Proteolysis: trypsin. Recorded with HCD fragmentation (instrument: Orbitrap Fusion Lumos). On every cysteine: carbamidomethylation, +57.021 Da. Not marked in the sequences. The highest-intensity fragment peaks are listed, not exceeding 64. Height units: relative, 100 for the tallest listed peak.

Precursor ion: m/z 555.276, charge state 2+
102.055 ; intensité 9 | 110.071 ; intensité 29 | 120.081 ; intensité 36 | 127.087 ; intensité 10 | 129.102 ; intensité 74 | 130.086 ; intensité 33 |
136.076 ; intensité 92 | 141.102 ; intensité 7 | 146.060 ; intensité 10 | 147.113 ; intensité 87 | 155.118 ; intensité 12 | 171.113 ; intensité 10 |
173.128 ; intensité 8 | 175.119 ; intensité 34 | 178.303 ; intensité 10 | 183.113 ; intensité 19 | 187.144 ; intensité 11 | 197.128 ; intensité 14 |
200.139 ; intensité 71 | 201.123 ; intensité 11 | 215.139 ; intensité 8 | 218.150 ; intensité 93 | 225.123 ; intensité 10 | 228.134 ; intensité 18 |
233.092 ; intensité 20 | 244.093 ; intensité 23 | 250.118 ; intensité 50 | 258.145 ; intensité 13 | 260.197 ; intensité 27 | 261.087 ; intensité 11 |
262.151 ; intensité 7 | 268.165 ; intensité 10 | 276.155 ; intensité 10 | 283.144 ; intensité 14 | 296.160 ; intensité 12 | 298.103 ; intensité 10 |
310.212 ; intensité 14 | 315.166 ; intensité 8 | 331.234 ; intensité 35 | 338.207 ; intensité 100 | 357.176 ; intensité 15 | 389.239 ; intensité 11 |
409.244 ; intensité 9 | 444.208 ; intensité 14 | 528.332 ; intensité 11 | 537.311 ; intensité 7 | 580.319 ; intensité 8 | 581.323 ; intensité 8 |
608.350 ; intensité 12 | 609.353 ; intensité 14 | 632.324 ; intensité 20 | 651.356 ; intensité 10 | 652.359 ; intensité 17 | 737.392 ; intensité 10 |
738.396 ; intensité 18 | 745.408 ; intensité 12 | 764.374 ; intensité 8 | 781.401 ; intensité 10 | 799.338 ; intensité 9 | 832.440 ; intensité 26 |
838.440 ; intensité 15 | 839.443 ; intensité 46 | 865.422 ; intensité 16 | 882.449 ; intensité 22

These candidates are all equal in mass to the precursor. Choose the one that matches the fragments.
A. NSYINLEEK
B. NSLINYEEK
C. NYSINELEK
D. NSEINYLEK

The answer is C.

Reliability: high, 99%
Matched peaks: 136.076 [immonium Y] | 147.113 [y1] | 129.102 [y1-H2O] | 250.118 [a2] | 130.086 [y1-NH3] | 832.440 [y7] | 632.324 [y5] | 357.176 [int. INE] | 444.208 [int. SINE] | 258.145 [y2-H2O] | 745.408 [y6] | 389.239 [y3] | 261.087 [b2-NH3] | 276.155 [y2] | 102.055 [immonium E] | 315.166 [int. SIN]